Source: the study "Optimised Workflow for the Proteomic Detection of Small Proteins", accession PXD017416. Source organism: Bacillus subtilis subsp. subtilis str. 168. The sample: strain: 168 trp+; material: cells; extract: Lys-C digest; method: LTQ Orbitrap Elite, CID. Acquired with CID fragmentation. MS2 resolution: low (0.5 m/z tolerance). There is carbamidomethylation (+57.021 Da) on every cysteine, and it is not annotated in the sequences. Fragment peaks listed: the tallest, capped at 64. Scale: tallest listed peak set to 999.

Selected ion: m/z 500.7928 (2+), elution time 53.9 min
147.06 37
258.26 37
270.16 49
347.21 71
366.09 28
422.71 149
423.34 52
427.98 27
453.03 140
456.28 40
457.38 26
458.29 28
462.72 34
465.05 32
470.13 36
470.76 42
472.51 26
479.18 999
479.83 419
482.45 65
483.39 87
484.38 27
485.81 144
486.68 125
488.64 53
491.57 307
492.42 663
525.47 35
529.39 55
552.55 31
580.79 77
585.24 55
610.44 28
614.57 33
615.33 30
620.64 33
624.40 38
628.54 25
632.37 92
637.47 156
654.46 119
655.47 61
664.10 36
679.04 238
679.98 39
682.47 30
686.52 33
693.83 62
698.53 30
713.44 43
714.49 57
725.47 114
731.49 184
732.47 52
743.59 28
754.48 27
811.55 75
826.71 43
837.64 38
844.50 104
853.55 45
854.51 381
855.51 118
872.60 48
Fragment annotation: 147.06 [y1], 258.26 [y2-18], 270.16 [b2], 347.21 [y3], 422.71 [y7^2], 458.29 [y4-18], 491.57 [precursor-18^2], 525.47 [b4], 632.37 [y5], 637.47 [b5-17], 654.46 [b5], 655.47 [b5 M+1], 713.44 [y6-18], 714.49 [y6-17], 725.47 [b6], 731.49 [y6], 732.47 [y6 M+1], 844.50 [y7], 854.51 [b7], 855.51 [b7 M+1]
Assignment: (+43.01)-LIVREAEK
Chance of being right: 0.85
Not ruled out: nothing close
PTMs: carbamylation on the N-terminus
Share of listed intensity explained: 34%
Cleavages seen: 7 of 7
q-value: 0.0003
From protein: Septum site-determining protein DivIVA (divIVA, P71021)
Location: 91-98
Organism: Bacillus subtilis
Observed mass: 999.571 Da
Order not fixed by the main ion series: none